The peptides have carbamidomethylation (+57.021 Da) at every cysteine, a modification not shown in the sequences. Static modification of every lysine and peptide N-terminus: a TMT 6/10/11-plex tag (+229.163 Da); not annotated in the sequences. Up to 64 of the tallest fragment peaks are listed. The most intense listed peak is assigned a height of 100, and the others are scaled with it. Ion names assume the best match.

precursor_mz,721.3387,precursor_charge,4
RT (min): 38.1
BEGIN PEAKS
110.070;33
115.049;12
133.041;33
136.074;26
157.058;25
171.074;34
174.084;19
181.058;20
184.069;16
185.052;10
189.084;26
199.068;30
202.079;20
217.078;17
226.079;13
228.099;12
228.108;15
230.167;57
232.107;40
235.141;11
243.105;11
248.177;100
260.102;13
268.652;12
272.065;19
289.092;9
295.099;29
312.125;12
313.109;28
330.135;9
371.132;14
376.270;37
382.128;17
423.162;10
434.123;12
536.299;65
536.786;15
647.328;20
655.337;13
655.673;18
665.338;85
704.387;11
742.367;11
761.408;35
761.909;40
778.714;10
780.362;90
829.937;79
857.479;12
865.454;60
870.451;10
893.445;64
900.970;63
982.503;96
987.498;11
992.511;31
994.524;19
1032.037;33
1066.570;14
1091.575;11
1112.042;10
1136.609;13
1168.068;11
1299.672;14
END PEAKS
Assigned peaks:
376.270  y1
536.299  y2
268.652  y2^2+
665.338  y3
780.362  y4
893.445  y5
992.511  y6
1091.575  y7
647.328  y3-H2O
742.367  y11-NH3^2+
312.125  int(SNQ-H2O)
330.135  int(SNQ)
423.162  int(CVY)
110.070  imm. H
133.041  imm. C(cam)
136.074  imm. Y
230.167  intact tag
Sequence: ESNSNQCVYAAHNSVVIDECK (confidence 90%)
Mods: only the fixed ones | Matched intensity: 34% | Backbone bonds with an ion: 7 of 20 | Order not shown by the fragments: E1-S14

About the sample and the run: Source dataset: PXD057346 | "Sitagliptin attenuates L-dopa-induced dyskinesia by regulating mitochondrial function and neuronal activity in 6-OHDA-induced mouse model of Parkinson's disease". Sample source (organism): Mus musculus. Striatal proteins digested on S-Trap with trypsin/LysC, TMT 11-plex labelled, pooled, high-pH reversed-phase fractionated into 24 fractions; nanoLC on C18 with Orbitrap Exploris 240 plus FAIMS Pro (CV -45/-60), HCD MS/MS. Experimental condition: run type: fraction series; material: striatum; mixed conditions: vehicle + L-dopa and sitagliptin + L-dopa; fraction: fraction 11. The proteins underwent trypsin digestion. Instrument: Orbitrap Exploris 240 (fragmentation by HCD).